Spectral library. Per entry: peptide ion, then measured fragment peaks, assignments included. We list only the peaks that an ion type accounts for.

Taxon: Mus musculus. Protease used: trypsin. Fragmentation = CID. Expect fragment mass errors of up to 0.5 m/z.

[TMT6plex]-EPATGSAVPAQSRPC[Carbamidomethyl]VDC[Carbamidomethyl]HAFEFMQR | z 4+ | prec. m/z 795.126
413.28 85 b7-H2O^2
527.17 34 b3
581.16 22 y4
613.45 166 y9^2
685.21 21 b5
710.36 35 y5
741.32 57 b13^2
746.16 424 y18^3
754.14 49 b6-H2O
755.12 20 b6-H2O+i
772.20 27 b6
774.48 173 b20^3
843.21 124 b7
844.21 47 b7+i
857.12 57 y6
858.14 29 y6+i
928.27 47 y7
942.28 108 b8
943.27 36 b8+i
977.26 268 b17^2
1070.07 28 y17^2
1118.84 999 y18^2
Estimated probability: 99%

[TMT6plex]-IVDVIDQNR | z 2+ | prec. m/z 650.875
315.20 60 a1
343.21 145 b1
399.19 91 y3-H2O
417.11 714 y3
418.03 47 y3+i
442.32 101 b2
532.14 41 y4
557.18 637 b3
558.19 63 b3+i
641.95 501 precursor-H2O^2
644.89 133 y5
656.24 117 b4
744.10 604 y6
745.06 87 y6+i
769.25 151 b5
859.21 123 y7
884.38 999 b6
958.26 244 y8
1012.25 46 b7
1126.57 64 b8
Estimated probability: 99%